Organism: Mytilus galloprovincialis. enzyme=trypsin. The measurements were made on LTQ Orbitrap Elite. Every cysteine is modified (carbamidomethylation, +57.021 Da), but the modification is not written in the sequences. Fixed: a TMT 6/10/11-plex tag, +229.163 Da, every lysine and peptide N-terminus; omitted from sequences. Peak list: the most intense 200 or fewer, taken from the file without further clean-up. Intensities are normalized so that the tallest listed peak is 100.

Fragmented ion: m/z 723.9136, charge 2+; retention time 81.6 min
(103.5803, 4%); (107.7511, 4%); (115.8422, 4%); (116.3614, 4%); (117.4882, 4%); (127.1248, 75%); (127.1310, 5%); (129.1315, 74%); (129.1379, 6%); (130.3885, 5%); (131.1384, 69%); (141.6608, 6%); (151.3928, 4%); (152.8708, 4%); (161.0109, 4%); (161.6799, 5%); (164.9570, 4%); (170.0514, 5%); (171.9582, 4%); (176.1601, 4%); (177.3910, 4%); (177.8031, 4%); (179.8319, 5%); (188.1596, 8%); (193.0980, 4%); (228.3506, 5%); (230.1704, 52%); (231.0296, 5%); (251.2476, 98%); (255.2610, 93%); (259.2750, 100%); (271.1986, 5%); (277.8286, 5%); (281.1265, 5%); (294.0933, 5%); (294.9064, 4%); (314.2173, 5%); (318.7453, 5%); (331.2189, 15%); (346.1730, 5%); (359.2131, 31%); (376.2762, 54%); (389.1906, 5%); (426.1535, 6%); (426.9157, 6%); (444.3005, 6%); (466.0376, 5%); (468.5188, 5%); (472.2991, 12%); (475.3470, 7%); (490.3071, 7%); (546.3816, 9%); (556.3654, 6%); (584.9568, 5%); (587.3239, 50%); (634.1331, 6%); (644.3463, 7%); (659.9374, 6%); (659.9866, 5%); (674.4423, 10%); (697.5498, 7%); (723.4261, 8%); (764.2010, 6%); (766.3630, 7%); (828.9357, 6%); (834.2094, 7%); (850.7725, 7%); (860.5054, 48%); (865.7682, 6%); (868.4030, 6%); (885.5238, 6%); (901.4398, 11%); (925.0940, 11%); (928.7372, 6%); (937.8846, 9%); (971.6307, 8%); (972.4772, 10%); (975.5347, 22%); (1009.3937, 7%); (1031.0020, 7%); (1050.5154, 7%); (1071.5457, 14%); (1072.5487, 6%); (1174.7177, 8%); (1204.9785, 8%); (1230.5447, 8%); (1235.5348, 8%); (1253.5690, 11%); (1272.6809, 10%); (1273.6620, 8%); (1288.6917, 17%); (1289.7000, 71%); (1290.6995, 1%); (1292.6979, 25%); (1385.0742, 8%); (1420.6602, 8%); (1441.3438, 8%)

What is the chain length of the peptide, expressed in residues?
9 residues.

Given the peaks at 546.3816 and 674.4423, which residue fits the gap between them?
The two peaks differ by 128.0607; this matches glutamine (Q), residue mass 128.0586.

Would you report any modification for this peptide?
Yes. To report: deamidation on N3.

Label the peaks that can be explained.
127.1248 reporter ion; 127.1310 reporter ion; 129.1315 reporter ion; 129.1379 reporter ion; 131.1384 reporter ion; 230.1704 cleaved tag; 331.2189 a1; 359.2131 b1; 376.2762 y1; 444.3005 a2; 472.2991 b2; 475.3470 y2; 546.3816 y3; 587.3239 b3; 644.3463 b4; 674.4423 y4; 860.5054 y6; 901.4398 b6; 972.4772 b7; 975.5347 y7; 1071.5457 b8; 1072.5487 b8 13C

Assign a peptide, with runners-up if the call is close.
EIN[+0.9840]GEQAVK
Est. probability: 0.99
Next best: none close

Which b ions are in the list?
b1, b2, b3, b4, b6, b7 and b8.

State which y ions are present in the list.
y1, y2, y3, y4, y6 and y7.

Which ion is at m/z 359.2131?
The peak at m/z 359.2131 is b1: the first residue (E), charge 1+.

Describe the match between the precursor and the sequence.
Error in ppm: -0.4 (calculated m/z 723.9139).